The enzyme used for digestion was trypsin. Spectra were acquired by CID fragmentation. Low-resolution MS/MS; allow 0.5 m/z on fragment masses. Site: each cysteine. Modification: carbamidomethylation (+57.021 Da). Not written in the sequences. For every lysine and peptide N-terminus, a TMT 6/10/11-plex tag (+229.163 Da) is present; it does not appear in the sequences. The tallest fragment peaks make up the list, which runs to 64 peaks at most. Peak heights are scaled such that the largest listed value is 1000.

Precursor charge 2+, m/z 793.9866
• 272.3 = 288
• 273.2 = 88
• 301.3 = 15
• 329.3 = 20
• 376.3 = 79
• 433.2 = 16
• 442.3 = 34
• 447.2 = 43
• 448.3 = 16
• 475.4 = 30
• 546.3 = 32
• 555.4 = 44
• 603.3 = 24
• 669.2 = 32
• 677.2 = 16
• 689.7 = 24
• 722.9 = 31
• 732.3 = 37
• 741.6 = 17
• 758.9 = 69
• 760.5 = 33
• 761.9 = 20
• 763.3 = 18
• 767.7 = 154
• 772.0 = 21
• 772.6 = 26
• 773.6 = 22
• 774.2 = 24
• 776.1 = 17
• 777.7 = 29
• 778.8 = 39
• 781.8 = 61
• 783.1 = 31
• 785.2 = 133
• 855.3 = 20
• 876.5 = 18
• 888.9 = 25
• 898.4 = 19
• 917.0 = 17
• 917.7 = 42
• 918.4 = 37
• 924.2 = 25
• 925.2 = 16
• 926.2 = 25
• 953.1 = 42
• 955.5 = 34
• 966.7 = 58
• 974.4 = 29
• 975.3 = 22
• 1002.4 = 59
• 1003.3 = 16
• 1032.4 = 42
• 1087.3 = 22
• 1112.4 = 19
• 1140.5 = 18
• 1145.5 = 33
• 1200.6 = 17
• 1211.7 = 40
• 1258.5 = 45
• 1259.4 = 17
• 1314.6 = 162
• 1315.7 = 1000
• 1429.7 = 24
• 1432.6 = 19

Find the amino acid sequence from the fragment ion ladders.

At charge 2+, a precursor m/z of 793.9866 gives a neutral mass of 1585.959 Da.

From the C-terminus, the y series, with water plus one proton (19.018) as its origin:
y1 376.3: +357.3 = K(+229.16)
y2 475.4: +99.1 = V
y3 603.3: +127.9 = Q
y4 732.3: +129.0 = E
y5 918.4: +186.1 = W
y6 1032.4: +114.0 = N
y7 1145.5: +113.1 = L/I
MH+ - last y ion: 441.5 = a gap that may be D + P, or L/I + V, after taking off the terminal +229.16 (this step gives no order)

b ions, from the N-terminus, starting at a proton (1.007):
b2 442.3: +441.3 = a gap that may be D + P, or L/I + V, after taking off the terminal +229.16 (this step gives no order)
b3 555.4: +113.1 = L/I
b4 669.2: +113.8 = N
b5 855.3: +186.1 = W
b 1211.7: +356.4 = a stretch of undetermined residues
Difference between MH+ less water and the last b ion: 357.3 = K(+229.16)

Partial sequence: {441.3}LNWEQVK. L stands for leucine or isoleucine, which have the same mass.

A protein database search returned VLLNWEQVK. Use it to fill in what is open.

[+229.1629]-VL accounts for the 441.3 gap (calc. 441.315).
Its calculated mass is 1585.960 Da, and the precursor gives 1585.959.

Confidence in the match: 99%
Labelled peaks: parent-H2O^2 = 785.2; y1 = 376.3; b3 = 555.4; y6 = 1032.4; b8 = 1211.7; y5 = 918.4; y4 = 732.3; b2 = 442.3; y7 = 1145.5; b4 = 669.2; y2 = 475.4; y3 = 603.3; b5 = 855.3